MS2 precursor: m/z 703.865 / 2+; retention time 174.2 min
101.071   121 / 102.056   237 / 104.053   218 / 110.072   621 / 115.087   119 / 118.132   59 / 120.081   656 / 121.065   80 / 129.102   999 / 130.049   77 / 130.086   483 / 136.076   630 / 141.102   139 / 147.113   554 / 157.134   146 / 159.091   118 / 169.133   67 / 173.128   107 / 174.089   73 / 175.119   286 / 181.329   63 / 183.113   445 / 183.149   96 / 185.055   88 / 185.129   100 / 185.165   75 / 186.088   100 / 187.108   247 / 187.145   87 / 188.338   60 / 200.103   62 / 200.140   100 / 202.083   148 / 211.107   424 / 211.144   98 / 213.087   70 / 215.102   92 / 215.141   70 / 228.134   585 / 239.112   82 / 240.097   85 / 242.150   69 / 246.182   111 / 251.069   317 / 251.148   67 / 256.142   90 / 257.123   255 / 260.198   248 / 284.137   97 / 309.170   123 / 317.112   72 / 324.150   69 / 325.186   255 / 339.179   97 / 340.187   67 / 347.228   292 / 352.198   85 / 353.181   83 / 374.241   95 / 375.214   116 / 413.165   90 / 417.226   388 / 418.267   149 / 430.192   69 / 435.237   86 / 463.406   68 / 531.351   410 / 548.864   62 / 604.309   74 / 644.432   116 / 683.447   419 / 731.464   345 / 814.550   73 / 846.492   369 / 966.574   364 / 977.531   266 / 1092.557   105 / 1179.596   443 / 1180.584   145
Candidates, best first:
- LNSDMDSILASLK (0.99)
Modified residues: none | Molecular formula: C59H103N15O22S | Calculated mass: 1405.7123 Da | Intensity explained: 40% | Bonds covered: 11 of 12 | Measured neutral mass: 1405.715 Da | Order not fixed by the main ion series: L1-N2
Assignments: 104.053 M immonium | 129.102 y1-H2O | 130.086 y1-NH3 | 147.113 y1 | 200.140 a2 | 211.107 b2-NH3 | 228.134 b2 | 260.198 y2 | 347.228 y3 | 413.165 b4-NH3 | 418.267 y4 | 430.192 b4 | 531.351 y5 | 644.432 y6 | 731.464 y7 | 846.492 y8 | 977.531 y9 | 1092.557 y10 | 1179.596 y11

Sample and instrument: Material from Homo sapiens was analysed. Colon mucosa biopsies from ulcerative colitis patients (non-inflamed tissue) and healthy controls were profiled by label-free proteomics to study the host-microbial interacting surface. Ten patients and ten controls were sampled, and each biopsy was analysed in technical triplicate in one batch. Conditions of this sample: material: colon mucosa biopsy (sigmoid); clinical group: healthy control; method: nanoLC C18, Q Exactive Plus, positive DDA, label-free. Peptides were fragmented with HCD.